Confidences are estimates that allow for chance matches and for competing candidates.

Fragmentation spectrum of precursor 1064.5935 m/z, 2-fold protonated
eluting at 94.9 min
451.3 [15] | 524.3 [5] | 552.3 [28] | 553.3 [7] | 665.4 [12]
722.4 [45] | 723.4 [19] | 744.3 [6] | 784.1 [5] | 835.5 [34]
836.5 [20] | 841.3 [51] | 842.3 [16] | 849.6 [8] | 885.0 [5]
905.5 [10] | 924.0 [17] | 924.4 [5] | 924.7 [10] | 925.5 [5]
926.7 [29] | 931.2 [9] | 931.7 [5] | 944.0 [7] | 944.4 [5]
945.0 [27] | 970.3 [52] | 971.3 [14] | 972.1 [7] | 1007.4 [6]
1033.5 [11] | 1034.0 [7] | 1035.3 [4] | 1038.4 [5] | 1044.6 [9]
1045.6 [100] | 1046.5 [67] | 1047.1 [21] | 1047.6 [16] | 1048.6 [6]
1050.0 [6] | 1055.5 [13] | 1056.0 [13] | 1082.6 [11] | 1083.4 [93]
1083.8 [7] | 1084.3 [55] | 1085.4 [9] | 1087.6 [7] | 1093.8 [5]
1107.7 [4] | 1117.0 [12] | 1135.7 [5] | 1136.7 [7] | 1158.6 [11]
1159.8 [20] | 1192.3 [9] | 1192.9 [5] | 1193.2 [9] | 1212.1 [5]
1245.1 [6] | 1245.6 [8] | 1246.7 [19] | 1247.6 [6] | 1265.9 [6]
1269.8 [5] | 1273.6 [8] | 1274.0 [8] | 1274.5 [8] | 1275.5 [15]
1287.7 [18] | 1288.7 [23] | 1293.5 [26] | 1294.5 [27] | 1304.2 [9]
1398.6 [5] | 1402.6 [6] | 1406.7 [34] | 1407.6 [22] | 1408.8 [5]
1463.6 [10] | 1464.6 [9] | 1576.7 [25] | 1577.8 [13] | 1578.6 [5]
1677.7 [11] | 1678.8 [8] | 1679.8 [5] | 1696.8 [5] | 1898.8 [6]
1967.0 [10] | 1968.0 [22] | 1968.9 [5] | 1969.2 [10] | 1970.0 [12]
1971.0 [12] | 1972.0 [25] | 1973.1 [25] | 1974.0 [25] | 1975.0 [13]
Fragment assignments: 451.3 y_1 +K(tmtpro); 665.4 y_3 +LT; 722.4 y_4 +G; 835.5 y_5 +L; 1045.6 y_7 +PI; 1158.6 y_8 +L; 1287.7 y_9 +E; 1402.6 y_10 +D; 841.3 b_5; 970.3 b_6 +E; 1083.4 b_7 +L; 1293.5 b_9 +PI; 1406.7 b_10 +L; 1463.6 b_11 +G; 1677.7 b_13 +LT; 931.7 y_6-NH3; 1269.8 y_9-H2O; 1275.5 b_9-H2O; 524.3 a_2; 552.3 y_2 or b_2; 1576.7 b_12 or y_12; 1055.5 precursor-H2O++; 723.4 y_4 iso1; 836.5 y_5 iso1; 842.3 b_5 iso1; 971.3 b_6 iso1; 1046.5 y_7 iso1; 1294.5 b_9 iso1; 1407.6 b_10 iso1; 1464.6 b_11 iso1; 1678.8 b_13 iso1
Best match: (tmtpro)-SC(cam)SSDELPILGLTK(tmtpro), very strong, 99%
Theoretical neutral mass: 2127.1743 Da; Precursor mass error: -0.8 ppm; Matched intensity: 52%; Bonds covered: 8 of 13; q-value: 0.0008; Termini: one end was not made by the enzyme; Residues whose order the peaks leave open: S1-S4, P8-I9, L12-T13

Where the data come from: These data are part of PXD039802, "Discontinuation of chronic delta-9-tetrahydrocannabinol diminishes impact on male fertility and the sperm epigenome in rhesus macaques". This one is from Macaca mulatta. Conditions of this sample: run type: fraction series; material: seminal fluid; mixed conditions: pre-THC, moderate THC, heavy THC and post-discontinuation samples plus pooled reference. The digesting enzyme was trypsin. Mass spectrometer used: Orbitrap Fusion. Fragment m/z values are accurate only to about 0.5.